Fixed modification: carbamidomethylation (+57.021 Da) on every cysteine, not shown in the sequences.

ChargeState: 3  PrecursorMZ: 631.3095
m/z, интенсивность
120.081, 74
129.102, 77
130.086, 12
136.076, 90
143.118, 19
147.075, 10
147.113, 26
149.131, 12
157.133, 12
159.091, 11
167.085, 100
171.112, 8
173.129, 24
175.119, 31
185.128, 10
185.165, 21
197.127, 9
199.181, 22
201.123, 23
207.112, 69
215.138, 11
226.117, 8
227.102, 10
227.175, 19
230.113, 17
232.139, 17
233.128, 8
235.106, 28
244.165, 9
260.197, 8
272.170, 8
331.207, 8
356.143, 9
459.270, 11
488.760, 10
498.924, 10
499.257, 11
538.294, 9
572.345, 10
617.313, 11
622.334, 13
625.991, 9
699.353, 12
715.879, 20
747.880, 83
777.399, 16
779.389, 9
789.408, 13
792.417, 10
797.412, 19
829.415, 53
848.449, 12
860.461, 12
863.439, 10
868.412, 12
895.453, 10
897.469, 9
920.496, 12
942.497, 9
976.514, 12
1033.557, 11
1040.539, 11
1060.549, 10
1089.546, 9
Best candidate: SFYPEEVSSM[+15.9949]VLTKMK [70%]; alternatively SFYPEEVSSMVLTKM[+15.9949]K [15%]
The doubt is over which residue is modified.
Protein: Heat shock cognate 71 kDa protein (HSPA8, P11142); Location: 113-128
Matched peaks under the best match:
y1	147.113
y9	1040.539
y12++	699.353
y13++	747.880
y13+++	498.924
y14++	829.415
b2	235.106
y1-H2O	129.102
y1-NH3	130.086
y13-CH4SO++	715.879
y14-CH4SO++	797.412
a2	207.112
PEE internal	356.143
immonium F	120.081
immonium Y	136.076
y13+++ 13C	499.257

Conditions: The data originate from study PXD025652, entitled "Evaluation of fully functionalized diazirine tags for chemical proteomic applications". Taxon: Homo sapiens. Proteins were digested with trypsin. Note that the data were acquired on Orbitrap Fusion Lumos with HCD fragmentation.